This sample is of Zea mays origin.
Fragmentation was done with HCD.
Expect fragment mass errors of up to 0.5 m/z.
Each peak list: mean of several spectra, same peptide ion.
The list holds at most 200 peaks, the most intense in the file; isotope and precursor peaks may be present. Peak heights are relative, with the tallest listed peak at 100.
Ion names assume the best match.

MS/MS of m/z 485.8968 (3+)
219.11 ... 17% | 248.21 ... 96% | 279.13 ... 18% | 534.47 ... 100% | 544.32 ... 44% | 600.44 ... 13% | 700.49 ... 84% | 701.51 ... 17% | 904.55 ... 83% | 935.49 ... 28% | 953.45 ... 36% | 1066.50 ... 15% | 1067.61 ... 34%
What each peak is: y2 +TK = 248.21, y6 = 700.49, y8 +GF = 904.55, y9 +Y = 1067.61, y9++ = 534.47, y6 M+1 = 701.51
Ranking:
1) AAMDYGFHMAITK 90%
Modifications: none | Matched intensity: 71% | Bonds covered: 4 of 12